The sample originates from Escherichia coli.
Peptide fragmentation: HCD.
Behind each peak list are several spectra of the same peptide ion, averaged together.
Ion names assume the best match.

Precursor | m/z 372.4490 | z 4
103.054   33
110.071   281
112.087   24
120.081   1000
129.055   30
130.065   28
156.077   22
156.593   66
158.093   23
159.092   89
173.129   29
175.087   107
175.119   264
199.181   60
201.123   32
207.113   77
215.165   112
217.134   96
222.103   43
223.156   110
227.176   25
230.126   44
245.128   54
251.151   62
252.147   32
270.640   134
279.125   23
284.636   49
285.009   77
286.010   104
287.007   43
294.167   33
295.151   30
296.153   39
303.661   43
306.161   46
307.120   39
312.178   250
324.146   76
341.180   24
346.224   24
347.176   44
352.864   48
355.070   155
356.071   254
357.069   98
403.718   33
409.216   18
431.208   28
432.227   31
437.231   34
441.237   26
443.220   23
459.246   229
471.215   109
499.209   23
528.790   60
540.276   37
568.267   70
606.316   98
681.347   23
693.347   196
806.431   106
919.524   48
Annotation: 175.119 [y1], 312.178 [y2], 156.593 [y2++], 459.246 [y3], 230.126 [y3++], 606.316 [y4], 303.661 [y4++], 693.347 [y5], 347.176 [y5++], 806.431 [y6], 403.718 [y6++], 919.524 [y7], 528.790 [y8++], 352.864 [y8+++], 245.128 [b2], 431.208 [b3], 568.267 [b4], 284.636 [b4++], 681.347 [b5], 341.180 [b5++], 441.237 [b7++], 158.093 [y1-NH3], 294.167 [y2-H2O], 295.151 [y2-NH3], 432.227 [b7-H2O++], 217.134 [a2], 540.276 [a4], 173.129 [internal LS-CO], 199.181 [internal IL-CO], 201.123 [internal LS], 223.156 [internal HI-CO], 227.176 [internal IL], 251.151 [internal HI], 296.153 [internal WH-CO], 324.146 [internal WH], 437.231 [internal WHI], 471.215 [internal FWH], 110.071 [immonium H], 112.087 [immonium R-NH3], 120.081 [immonium F], 159.092 [immonium W]
Best hit: PFWHILSFFHR (99%)
Formula: C76H99N19O13
Calculated monoisotopic mass: 1485.7670 Da
Backbone bonds with an ion: 9 of 10
Source protein: Beta-1,6-galactofuranosyltransferase WbbI (wbbI, P37749)
Residues: 75-85
Species: Escherichia coli